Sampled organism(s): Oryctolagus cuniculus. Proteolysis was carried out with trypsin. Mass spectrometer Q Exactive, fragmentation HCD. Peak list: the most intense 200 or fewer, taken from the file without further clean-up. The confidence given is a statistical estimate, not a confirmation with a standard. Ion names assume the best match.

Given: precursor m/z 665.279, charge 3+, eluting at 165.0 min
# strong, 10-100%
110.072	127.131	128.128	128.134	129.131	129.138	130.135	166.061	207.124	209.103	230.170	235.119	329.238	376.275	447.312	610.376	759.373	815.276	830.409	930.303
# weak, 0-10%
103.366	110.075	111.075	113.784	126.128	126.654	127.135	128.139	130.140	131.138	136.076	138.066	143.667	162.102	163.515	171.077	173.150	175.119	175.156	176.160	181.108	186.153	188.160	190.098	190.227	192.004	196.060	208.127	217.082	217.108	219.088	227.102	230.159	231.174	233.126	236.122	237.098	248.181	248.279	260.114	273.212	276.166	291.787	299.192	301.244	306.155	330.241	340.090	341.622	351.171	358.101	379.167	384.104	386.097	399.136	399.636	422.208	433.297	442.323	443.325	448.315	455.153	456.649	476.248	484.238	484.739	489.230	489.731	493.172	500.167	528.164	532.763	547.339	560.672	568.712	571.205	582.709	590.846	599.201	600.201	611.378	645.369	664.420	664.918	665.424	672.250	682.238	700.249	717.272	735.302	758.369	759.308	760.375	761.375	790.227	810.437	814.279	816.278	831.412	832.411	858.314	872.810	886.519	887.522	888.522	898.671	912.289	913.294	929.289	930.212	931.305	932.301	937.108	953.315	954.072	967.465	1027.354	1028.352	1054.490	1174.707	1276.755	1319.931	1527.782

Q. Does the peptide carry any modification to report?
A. Yes, it bears a TMT 6/10/11-plex tag on the N-terminus, methylthio (MMTS) blocking on C1, methylthio (MMTS) blocking on C2, methylthio (MMTS) blocking on C10 and a TMT 6/10/11-plex tag on K13.

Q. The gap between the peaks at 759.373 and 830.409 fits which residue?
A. Delta = 71.036; match: alanine (A) (residue mass 71.037).

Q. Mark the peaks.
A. y1 at 376.275, y2 at 447.312, y3 at 610.376, y4 at 759.373, y5 at 830.409, y6 at 967.465, y6++ at 484.238, y7++ at 532.763, b1 at 379.167, b2 at 528.164, b3 at 599.201, b4 at 700.249, b5 at 815.276, b6 at 930.303, b7 at 1027.354, b8++ at 582.709, b4-H2O at 682.238, b6-H2O at 912.289, a1 at 351.171, a2 at 500.167, a3 at 571.205, a4 at 672.250, internal-HA-CO at 181.108, internal-PH-CO at 207.124, internal-HA at 209.103, internal-TD at 217.082, internal-PH at 235.119, internal-PHA at 306.155, internal-HAC[Methylthio] at 358.101, internal-AC[Methylthio]Y at 384.104, internal-PHAC[Methylthio] at 455.153, immonium H at 110.072, immonium Y at 136.076, cleaved tag at 230.170, reporter ion at 126.128, reporter ion at 127.131, reporter ion at 127.135, reporter ion at 128.128, reporter ion at 128.134, reporter ion at 128.139, reporter ion at 129.131, reporter ion at 129.138, reporter ion at 130.135, reporter ion at 130.140, reporter ion at 131.138, immonium H isotope at 111.075, internal-PH-CO isotope at 208.127, cleaved tag isotope at 231.174, internal-PH isotope at 236.122, y2 isotope at 448.315, y6++ isotope at 484.739, b3 isotope at 600.201, y3 isotope at 611.378, y4 isotope at 760.375, y4 2nd isotope at 761.375, b5 isotope at 816.278, y5 isotope at 831.412, y5 2nd isotope at 832.411, b6-H2O isotope at 913.294, b6 isotope at 931.305, b6 2nd isotope at 932.301, b7 isotope at 1028.352

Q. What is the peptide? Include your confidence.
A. [TMT6plex]-C[Methylthio]C[Methylthio]ATDDPHAC[Methylthio]YAK[TMT6plex]
Match confidence: confident

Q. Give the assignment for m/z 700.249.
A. That's b4 at m/z 700.249, in other words the first 4 residues (CCAT), charge 1+.

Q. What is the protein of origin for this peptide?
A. Albumin (ALB, P49065), residues 384 to 396.

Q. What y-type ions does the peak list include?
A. y1, y2, y3, y4, y5, y6 and y7.

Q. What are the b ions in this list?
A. b1, b2, b3, b4, b5, b6, b7 and b8.